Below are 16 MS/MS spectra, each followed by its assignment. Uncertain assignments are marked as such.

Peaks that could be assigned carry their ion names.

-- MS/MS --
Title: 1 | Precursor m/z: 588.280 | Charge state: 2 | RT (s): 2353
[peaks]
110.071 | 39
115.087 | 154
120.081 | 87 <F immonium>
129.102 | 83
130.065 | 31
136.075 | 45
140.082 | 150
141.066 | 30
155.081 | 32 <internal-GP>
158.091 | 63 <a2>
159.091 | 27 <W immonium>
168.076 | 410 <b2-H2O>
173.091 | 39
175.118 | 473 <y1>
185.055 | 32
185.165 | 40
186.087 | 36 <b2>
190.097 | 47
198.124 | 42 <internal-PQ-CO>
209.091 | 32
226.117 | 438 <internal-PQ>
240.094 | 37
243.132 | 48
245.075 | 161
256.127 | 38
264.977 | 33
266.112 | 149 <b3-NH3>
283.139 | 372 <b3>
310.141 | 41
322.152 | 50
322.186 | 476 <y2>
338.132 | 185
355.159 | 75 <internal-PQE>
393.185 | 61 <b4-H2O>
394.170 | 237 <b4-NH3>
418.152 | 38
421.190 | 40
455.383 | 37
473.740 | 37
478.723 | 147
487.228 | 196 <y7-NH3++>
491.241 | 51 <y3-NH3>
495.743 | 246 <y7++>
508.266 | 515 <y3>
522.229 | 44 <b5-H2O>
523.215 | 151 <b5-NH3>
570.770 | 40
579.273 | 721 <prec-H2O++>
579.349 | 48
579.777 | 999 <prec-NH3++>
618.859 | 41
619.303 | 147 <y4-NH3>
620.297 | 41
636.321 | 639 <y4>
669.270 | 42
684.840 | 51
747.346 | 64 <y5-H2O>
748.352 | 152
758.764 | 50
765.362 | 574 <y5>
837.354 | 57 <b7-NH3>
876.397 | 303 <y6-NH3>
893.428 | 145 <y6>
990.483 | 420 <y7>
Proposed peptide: QGPQEQWFR - 99%
Theoretical neutral mass: 1174.5520 Da | Share of listed intensity explained: 80% | Residues whose order the peaks leave open: Q1-G2

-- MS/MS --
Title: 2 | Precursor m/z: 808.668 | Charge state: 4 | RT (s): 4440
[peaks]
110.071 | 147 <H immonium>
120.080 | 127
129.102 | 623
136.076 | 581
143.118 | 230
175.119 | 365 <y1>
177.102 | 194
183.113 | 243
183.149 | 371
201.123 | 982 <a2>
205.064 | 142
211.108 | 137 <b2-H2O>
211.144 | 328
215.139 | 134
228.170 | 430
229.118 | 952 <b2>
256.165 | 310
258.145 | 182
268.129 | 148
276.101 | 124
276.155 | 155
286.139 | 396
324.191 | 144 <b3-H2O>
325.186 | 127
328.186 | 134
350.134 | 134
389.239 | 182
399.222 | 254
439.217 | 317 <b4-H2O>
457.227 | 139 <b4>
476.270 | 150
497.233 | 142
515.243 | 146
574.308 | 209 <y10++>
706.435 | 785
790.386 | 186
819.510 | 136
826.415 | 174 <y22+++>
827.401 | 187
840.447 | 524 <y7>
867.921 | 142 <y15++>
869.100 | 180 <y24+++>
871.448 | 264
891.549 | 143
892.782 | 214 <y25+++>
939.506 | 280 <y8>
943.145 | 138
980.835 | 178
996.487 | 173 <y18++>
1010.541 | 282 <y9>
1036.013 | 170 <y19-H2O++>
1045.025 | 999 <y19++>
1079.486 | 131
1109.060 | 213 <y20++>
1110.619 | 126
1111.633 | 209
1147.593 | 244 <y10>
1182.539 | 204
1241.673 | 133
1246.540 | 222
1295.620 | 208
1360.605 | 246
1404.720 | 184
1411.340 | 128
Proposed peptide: EVLDVAAGM(+15.99)IKPGVTTEEIDHAVHLAC(+57.02)IAR - 90%
Theoretical neutral mass: 3230.6428 Da | Share of listed intensity explained: 42% | Residues whose order the peaks leave open: E1-V2, L3-D4, A7-G8, M9-I10, G13-T15, T16-D20, H24-A29

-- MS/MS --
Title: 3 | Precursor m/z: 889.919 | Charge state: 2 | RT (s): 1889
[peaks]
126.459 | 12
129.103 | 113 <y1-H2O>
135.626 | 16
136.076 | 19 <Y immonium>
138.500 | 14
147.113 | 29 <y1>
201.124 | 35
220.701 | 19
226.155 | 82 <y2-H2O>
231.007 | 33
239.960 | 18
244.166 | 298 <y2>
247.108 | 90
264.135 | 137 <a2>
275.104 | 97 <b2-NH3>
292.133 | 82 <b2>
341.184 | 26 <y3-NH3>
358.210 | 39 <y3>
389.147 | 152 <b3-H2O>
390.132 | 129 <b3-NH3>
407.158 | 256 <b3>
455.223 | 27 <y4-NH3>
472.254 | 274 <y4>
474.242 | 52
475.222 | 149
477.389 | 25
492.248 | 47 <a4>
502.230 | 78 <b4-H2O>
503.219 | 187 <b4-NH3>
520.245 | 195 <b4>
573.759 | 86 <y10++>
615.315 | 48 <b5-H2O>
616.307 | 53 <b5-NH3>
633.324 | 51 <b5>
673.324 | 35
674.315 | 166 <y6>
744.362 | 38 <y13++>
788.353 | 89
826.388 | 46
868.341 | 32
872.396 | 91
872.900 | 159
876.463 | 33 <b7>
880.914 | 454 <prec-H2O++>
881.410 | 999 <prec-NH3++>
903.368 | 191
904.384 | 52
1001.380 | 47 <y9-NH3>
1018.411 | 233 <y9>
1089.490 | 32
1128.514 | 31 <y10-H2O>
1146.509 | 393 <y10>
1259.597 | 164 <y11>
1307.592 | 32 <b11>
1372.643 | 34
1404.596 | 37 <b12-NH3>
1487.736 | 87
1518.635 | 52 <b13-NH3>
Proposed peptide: QYDIIKDNDSN(+0.98)NNPK - 65% / QYDIIKDN(+0.98)DSNNNPK - 35%

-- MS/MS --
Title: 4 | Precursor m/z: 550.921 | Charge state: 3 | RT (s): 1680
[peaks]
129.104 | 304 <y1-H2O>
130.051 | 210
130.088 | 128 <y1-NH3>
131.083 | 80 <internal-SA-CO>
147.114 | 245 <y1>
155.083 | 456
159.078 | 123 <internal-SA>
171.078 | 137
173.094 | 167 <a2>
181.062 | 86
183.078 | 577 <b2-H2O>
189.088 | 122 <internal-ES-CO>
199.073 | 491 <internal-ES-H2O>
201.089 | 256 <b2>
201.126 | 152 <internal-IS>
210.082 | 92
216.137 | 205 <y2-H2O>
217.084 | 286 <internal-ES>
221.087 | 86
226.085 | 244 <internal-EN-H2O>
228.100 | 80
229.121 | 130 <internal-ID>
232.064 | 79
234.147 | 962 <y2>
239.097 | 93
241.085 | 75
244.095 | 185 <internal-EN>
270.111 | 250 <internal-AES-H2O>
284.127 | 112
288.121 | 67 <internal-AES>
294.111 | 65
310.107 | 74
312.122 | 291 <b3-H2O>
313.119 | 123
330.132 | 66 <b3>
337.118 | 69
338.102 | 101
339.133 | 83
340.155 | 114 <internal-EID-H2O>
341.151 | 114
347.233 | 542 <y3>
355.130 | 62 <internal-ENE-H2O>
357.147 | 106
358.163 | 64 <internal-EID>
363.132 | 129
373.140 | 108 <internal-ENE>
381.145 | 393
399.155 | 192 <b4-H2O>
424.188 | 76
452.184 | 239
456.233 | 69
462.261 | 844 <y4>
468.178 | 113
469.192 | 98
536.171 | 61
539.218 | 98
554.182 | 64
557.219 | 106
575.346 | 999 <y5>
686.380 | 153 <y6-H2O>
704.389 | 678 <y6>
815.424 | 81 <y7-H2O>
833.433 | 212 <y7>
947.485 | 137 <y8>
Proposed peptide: EAESASENEEIDISK - 99%
Theoretical neutral mass: 1649.7268 Da | Share of listed intensity explained: 72% | Residues whose order the peaks leave open: E1-A2, S4-E7

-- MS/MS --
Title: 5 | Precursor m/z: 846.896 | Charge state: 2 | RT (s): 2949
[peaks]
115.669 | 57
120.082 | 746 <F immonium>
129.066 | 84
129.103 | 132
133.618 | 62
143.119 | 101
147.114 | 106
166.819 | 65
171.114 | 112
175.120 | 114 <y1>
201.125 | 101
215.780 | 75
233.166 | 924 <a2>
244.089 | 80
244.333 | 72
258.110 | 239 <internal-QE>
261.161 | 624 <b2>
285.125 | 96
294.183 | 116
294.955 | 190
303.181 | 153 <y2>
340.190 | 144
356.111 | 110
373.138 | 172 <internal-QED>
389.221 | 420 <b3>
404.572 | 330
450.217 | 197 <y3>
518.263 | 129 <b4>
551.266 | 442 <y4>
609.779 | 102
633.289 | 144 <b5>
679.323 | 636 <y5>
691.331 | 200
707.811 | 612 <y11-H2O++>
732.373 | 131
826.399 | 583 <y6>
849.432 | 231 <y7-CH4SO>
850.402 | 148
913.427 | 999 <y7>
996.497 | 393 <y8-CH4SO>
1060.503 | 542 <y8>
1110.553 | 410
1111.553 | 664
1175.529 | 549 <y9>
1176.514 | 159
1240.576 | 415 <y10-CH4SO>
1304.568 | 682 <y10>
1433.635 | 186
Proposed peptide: FLQEDFSFQTM(+15.99)QR - 99%
Theoretical neutral mass: 1691.7614 Da | Share of listed intensity explained: 71% | Residues whose order the peaks leave open: F1-L2

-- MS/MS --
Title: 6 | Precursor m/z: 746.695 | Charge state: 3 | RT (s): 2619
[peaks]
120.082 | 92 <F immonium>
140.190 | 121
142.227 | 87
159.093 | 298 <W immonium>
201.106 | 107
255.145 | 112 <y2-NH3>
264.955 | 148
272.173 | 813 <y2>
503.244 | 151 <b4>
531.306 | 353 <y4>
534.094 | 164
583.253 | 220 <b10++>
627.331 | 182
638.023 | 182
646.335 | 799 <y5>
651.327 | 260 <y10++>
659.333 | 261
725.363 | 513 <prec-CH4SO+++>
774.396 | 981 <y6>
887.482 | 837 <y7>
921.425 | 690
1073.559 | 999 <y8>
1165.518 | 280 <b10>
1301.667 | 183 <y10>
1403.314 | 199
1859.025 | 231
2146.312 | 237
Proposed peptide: RM(+15.99)QAFEASPMWLQDMKPR - 55% / RMQAFEASPM(+15.99)WLQDMKPR - 35%

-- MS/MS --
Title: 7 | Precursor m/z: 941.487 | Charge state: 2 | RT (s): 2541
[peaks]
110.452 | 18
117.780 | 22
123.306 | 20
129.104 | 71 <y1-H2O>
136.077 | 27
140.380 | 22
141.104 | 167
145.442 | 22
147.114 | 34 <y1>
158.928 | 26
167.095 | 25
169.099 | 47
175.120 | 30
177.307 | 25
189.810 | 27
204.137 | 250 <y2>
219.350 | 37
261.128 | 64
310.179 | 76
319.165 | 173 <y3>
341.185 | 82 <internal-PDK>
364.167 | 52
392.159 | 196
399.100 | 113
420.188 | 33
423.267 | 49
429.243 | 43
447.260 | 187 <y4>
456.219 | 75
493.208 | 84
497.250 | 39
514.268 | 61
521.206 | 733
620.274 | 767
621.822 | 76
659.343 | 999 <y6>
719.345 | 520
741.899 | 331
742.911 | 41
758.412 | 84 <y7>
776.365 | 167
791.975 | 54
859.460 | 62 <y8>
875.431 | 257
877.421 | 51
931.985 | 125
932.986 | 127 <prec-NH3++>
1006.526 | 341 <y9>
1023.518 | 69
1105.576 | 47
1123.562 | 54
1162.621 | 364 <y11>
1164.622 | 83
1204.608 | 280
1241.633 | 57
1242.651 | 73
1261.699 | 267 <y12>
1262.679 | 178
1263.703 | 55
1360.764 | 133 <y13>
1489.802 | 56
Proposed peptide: (+42.01)-EGHRVVGVFTVPDKDGK - 90%
Theoretical neutral mass: 1880.9745 Da | Share of listed intensity explained: 37% | Residues whose order the peaks leave open: E1-R4, G7-V8, P12-D13

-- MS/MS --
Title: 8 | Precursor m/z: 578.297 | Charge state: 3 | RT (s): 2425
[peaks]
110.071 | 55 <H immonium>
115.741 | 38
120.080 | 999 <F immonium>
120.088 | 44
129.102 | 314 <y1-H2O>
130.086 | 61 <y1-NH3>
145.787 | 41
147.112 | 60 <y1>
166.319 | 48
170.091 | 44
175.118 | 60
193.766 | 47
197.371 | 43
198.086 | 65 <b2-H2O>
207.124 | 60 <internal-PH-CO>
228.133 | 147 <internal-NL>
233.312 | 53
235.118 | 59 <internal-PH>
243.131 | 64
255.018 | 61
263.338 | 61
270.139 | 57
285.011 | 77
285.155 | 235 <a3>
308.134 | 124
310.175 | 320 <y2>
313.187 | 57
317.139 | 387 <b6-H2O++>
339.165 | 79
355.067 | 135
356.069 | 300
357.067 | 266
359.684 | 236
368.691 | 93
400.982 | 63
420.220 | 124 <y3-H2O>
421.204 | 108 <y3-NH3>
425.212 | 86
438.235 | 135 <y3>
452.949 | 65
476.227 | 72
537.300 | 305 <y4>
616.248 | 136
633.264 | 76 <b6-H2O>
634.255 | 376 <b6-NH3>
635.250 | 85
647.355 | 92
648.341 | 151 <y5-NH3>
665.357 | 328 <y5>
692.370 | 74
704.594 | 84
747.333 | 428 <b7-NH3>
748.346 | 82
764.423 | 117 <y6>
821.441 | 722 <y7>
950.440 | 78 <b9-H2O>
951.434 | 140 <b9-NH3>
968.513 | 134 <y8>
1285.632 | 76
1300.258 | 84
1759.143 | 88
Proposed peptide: QSPHSNLFGVQVQYK with an M+1 precursor - 90%
Theoretical neutral mass: 1730.8740 Da | Share of listed intensity explained: 66% | Residues whose order the peaks leave open: Q1-L7

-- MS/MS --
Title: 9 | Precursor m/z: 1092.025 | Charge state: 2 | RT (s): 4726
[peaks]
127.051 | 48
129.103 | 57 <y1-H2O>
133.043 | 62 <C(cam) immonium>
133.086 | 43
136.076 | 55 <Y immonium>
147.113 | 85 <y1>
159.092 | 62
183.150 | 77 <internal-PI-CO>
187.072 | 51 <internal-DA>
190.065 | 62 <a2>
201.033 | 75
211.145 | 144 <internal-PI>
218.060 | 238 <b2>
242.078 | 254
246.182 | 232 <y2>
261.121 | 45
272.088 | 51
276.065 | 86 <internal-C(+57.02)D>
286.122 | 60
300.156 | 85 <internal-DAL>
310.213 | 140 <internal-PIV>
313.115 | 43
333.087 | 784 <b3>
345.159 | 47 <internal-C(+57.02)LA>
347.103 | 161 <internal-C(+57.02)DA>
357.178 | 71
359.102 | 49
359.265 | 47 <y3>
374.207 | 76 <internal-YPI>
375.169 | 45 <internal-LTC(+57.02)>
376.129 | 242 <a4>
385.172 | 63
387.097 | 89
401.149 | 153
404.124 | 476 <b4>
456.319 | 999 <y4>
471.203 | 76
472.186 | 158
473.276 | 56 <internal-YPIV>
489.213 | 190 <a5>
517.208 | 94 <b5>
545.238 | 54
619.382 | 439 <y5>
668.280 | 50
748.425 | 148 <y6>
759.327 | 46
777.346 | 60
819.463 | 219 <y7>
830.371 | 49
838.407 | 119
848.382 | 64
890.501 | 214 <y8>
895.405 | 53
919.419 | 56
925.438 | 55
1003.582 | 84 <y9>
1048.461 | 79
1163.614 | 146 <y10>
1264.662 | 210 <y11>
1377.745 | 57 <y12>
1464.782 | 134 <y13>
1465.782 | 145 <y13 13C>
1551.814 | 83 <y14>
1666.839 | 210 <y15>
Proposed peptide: GC(+57.02)DALN(+0.98)SSLTC(+57.02)LAAEYPIVK - 99%
Theoretical neutral mass: 2182.0286 Da | Share of listed intensity explained: 77% | Residues whose order the peaks leave open: G1-C2

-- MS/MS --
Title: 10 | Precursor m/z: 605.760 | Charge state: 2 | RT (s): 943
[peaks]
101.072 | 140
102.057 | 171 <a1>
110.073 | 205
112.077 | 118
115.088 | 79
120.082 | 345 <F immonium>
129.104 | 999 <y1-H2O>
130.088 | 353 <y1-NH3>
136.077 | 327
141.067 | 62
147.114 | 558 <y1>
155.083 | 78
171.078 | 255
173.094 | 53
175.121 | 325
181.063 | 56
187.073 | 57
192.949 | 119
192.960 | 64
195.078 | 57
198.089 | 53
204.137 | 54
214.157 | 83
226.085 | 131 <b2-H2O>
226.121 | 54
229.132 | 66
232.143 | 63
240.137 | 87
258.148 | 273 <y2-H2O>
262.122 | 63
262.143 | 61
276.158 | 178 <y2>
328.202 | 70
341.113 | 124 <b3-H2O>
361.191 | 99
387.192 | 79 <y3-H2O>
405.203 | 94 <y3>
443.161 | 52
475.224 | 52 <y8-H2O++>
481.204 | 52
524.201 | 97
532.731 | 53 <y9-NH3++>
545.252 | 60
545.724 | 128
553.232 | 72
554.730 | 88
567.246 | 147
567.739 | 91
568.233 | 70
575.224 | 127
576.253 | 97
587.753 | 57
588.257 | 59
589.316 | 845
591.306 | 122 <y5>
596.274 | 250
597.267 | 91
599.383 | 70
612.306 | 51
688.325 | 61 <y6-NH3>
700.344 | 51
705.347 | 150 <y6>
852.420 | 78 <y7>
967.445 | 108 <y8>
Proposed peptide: Q(+0.98)NDFNSVEEK - 65% / QNDFNSVEEK with an M+1 precursor - 20% / QN(+0.98)DFNSVEEK - 10%

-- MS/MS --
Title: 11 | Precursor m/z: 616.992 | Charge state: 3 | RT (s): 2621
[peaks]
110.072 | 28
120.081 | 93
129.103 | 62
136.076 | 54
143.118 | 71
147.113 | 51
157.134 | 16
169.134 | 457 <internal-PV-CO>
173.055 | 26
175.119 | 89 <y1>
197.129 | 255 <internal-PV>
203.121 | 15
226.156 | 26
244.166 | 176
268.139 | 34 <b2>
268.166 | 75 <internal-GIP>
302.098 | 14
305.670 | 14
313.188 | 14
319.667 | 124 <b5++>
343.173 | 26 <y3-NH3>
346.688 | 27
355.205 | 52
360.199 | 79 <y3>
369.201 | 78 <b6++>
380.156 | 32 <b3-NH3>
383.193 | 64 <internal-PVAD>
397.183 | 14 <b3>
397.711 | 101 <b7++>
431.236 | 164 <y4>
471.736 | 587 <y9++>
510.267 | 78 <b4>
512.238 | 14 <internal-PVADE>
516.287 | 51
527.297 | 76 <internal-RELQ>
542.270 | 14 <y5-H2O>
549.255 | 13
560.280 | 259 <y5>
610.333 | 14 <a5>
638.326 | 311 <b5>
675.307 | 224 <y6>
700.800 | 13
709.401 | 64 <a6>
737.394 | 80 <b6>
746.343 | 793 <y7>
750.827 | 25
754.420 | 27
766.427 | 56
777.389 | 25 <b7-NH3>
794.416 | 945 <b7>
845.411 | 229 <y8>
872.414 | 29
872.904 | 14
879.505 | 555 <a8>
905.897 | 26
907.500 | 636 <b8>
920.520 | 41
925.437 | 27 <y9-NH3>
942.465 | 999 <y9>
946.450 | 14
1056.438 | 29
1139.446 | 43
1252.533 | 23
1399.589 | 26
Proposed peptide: (-17.03)-QRELQVGIPVADEAGQR - 99%
Theoretical neutral mass: 1847.9490 Da | Share of listed intensity explained: 87% | Residues whose order the peaks leave open: Q1-R2, G15-Q16

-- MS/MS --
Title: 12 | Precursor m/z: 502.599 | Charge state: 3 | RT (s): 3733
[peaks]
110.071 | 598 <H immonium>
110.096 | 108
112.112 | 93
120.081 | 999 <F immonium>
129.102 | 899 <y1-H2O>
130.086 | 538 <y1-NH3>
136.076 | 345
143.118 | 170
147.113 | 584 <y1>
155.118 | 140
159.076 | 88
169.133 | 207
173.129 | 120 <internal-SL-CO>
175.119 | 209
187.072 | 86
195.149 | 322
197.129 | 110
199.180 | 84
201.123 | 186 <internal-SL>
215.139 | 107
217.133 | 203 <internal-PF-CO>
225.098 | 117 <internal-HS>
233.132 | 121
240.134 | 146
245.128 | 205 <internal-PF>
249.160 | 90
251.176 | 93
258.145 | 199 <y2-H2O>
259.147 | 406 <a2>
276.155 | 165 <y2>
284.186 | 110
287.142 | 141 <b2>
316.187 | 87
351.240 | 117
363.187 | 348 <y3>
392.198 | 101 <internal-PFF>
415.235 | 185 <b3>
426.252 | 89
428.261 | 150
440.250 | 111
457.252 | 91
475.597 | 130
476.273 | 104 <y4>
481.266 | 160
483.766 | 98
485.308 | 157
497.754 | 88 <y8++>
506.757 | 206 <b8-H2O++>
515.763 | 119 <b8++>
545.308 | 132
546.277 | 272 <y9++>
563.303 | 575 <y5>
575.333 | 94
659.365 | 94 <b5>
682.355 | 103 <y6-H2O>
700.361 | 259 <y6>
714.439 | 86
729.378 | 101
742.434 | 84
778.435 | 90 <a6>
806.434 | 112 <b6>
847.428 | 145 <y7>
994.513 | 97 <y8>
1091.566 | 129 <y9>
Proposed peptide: (+42.01)-MIKPFFHSLSEK - 99%
Theoretical neutral mass: 1504.7748 Da | Share of listed intensity explained: 66% | Residues whose order the peaks leave open: M1-I2

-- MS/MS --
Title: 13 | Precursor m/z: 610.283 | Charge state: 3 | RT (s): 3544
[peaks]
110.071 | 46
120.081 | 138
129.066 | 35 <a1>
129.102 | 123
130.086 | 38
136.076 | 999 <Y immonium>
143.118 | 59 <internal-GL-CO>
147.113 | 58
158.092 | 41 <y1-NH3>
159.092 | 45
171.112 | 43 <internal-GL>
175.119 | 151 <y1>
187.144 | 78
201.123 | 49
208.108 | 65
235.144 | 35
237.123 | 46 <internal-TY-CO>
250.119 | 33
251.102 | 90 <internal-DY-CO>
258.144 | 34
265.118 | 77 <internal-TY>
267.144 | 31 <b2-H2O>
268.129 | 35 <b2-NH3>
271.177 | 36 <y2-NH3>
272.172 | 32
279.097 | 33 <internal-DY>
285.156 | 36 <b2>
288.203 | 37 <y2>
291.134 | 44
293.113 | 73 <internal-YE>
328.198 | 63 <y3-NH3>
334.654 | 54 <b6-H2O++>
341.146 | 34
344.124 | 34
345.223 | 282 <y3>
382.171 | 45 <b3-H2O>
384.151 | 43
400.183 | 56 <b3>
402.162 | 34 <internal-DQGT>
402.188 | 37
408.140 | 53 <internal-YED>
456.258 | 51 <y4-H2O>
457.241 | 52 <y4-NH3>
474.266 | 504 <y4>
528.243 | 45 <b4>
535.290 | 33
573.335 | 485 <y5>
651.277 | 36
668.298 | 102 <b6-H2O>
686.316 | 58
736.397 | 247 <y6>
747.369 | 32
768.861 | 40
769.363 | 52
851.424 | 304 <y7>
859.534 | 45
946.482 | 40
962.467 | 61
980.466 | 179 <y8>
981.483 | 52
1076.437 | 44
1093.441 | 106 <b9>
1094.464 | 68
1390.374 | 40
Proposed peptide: (+42.01)-NKDQGTYEDYVEGLR - 99%
Theoretical neutral mass: 1827.8275 Da | Share of listed intensity explained: 74% | Residues whose order the peaks leave open: N1-K2, G5-Y7

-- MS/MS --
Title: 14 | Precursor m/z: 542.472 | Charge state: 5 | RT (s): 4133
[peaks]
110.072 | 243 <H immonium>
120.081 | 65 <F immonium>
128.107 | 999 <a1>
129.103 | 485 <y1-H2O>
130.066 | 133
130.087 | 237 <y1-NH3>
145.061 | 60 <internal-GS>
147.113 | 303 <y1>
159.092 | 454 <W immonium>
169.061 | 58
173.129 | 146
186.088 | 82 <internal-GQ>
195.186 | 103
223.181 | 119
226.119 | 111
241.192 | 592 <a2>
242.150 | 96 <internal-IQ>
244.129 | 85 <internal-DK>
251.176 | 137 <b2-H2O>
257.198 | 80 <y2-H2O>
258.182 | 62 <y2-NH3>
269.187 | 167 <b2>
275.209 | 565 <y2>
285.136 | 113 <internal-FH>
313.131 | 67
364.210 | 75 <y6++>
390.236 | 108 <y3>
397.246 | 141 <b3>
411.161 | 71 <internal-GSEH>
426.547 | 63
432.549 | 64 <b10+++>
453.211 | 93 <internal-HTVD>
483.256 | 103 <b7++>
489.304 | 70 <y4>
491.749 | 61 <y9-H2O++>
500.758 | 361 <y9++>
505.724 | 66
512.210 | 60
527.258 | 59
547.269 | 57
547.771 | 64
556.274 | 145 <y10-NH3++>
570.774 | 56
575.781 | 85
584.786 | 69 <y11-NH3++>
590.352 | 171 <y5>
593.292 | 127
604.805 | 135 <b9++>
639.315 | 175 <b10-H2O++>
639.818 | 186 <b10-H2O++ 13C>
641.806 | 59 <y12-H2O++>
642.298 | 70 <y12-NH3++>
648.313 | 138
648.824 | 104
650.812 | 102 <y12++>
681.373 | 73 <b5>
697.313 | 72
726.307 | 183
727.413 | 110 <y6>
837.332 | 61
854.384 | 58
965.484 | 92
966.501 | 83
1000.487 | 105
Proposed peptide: (+42.01)-LIQFHFHWGSLDGQGSEHTVDKK - 99%
Theoretical neutral mass: 2707.3143 Da | Share of listed intensity explained: 76% | Residues whose order the peaks leave open: L1-I2, F4-H5, F6-H7, W8-G9, D12-Q14, G15-E17

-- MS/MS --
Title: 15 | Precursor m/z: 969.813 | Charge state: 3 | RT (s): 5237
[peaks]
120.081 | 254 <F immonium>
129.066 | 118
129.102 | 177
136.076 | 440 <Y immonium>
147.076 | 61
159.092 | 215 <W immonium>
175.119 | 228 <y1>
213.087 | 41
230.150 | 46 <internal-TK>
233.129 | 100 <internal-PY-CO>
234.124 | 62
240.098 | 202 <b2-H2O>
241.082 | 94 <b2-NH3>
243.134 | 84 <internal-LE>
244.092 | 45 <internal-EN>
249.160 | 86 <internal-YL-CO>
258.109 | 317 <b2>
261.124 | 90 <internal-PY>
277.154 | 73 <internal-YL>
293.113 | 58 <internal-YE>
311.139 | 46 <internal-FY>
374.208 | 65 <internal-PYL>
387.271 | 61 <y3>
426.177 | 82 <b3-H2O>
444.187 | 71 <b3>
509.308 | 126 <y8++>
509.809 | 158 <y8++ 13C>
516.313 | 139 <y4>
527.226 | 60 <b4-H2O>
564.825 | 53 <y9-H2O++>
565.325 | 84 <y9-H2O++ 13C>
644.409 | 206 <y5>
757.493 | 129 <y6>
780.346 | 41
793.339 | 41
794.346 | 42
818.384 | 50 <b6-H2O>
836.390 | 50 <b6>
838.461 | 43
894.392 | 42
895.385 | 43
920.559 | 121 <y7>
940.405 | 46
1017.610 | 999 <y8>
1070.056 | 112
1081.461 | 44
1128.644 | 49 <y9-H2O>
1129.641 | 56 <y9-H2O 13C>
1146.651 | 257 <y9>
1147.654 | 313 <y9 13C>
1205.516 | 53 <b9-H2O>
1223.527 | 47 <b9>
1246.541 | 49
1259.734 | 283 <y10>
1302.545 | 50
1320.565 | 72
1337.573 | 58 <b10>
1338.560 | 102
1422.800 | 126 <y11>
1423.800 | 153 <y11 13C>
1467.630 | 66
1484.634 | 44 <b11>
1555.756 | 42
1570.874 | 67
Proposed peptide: EQWTKYEEENFYLEPYLKEVIR with an M+1 precursor - 90%
Theoretical neutral mass: 2905.4174 Da | Share of listed intensity explained: 82% | Residues whose order the peaks leave open: E1-Q2, T4-Y6, V20-I21

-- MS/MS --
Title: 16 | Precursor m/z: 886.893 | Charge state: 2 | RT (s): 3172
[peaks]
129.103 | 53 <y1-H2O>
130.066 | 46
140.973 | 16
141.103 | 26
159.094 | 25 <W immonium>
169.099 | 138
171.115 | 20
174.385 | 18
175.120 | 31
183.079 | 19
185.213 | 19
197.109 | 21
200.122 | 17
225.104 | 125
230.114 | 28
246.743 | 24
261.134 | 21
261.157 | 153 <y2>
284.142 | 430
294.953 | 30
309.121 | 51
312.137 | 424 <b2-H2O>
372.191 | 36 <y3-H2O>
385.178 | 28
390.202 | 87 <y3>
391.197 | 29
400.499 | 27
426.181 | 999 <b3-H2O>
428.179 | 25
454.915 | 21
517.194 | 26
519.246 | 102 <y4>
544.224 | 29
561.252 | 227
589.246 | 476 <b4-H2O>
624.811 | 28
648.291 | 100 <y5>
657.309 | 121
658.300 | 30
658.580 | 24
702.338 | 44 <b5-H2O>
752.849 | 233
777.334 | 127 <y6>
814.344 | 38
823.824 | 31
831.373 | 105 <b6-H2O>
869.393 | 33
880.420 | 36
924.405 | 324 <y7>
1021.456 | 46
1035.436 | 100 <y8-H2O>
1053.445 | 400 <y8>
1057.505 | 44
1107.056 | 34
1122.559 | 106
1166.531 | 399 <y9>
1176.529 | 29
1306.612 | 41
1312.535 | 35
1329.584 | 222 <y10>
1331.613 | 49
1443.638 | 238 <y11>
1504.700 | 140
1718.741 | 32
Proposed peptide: (+42.01)-TWNYLEFEEEENK - 99%
Theoretical neutral mass: 1771.7577 Da | Share of listed intensity explained: 63% | Residues whose order the peaks leave open: T1-W2, N12-K13

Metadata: The biological material was derived from Homo sapiens. The proteins were cleaved with trypsin. These are HCD spectra.